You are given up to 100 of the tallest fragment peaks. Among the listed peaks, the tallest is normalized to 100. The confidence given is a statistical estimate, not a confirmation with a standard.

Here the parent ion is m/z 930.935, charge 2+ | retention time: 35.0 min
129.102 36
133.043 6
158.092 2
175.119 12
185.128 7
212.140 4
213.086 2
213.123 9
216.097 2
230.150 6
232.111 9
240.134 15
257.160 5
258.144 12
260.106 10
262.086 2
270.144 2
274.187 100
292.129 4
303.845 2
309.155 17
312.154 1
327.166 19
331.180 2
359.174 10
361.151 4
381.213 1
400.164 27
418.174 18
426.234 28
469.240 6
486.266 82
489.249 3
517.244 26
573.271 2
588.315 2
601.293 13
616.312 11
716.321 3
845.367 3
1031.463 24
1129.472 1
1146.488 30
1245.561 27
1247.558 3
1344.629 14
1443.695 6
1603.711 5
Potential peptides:
  (cam)-VTC(cam)VVVDVSEDDPDVR	more likely than not
Peak annotations: y2+ at 274.19; y4+ at 486.27; a1+ at 129.10; y10+ at 1146.49; y11+ at 1245.56; b3-H2O+ at 400.16; b4+ at 517.24; y9+ at 1031.46; b3+ at 418.17; b2-H2O+ at 240.13; y12+ at 1344.63; y5+ at 601.29; b2+ at 258.14; y1+ at 175.12; b5+ at 616.31; int. C(cam)VV at 359.17; int. C(cam)V at 260.11; int. C(cam)V-CO at 232.11; a2+ at 230.15; y13+ at 1443.70; y4-NH3+ at 469.24; imm C(cam) at 133.04; y2-NH3+ at 257.16; int. TC(cam)V at 361.15; a4+ at 489.25; y6+ at 716.32; y7+ at 845.37; int. TC(cam) at 262.09; y1-NH3+ at 158.09; a5+ at 588.32; int. DP at 213.09; y10-NH3+ at 1129.47; int. PDV at 312.15

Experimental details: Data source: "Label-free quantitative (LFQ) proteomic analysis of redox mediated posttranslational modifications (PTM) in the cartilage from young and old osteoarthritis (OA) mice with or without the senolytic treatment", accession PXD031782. Sample species: Mus musculus. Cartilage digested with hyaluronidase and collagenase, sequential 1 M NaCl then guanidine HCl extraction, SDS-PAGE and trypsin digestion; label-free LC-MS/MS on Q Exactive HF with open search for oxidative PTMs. Sample conditions: strain: C57BL/6; material: knee joint cartilage; health: osteoarthritis (anterior cruciate ligament transection). Enzymatic digestion was performed using trypsin. Tandem mass spectra were obtained on Q Exactive HF.